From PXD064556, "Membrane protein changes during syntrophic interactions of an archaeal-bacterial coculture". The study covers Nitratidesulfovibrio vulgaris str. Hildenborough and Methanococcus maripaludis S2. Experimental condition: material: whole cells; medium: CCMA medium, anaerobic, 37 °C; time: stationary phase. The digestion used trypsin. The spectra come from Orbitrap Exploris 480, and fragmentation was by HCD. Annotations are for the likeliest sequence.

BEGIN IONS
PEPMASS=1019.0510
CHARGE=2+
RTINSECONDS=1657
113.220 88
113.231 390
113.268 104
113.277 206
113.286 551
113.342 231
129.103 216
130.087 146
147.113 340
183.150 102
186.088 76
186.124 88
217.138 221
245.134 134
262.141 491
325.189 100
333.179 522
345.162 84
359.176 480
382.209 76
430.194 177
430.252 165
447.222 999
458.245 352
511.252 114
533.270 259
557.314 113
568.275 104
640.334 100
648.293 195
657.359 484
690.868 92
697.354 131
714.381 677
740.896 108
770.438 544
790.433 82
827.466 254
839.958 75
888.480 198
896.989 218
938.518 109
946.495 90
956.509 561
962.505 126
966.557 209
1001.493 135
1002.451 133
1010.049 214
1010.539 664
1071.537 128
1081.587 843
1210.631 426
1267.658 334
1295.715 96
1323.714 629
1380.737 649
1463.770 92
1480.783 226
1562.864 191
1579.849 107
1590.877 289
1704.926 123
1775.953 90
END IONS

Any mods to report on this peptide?
Modifications to report: none.

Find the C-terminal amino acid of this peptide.
That is lysine (K).

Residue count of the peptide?
19 amino acid residues.

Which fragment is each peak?
147.113,y1 +K
262.141,y2 +D
333.179,y3 +A
447.222,y4 +N
657.359,y6 +PI
714.381,y7 +G
827.466,y8 +L
956.509,y9 +E
1071.537,y10 +D
1267.658,y12 +PV
1480.783,y14 +GR
740.896,y14++
1579.849,y15 +V
790.433,y15++
839.958,y16++ +V
896.989,y17++ +N
962.505,y18++ +M
245.134,b2 +IM
359.176,b3 +N
458.245,b4 +V
557.314,b5 +V
770.438,b7 +GR
966.557,b9 +PV
1081.587,b10 +D
1210.631,b11 +E
1323.714,b12 +L
1380.737,b13 +G
690.868,b13++
1590.877,b15 +PI
1704.926,b16 +N
1775.953,b17 +A
888.480,b17++
129.103,y1-H2O
130.087,y1-NH3
430.194,y4-NH3
640.334,y6-NH3
697.354,y7-NH3
217.138,a2
430.252,a4
1295.715,a12
1010.049,precursor-H2O++
1010.539,precursor-NH3++
186.088,NA internal
325.189,PIN internal
345.162,MNV internal
382.209,GPIN internal
511.252,PINAD internal

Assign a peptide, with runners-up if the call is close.
* IMNVVGRPVDELGPINADK (confident)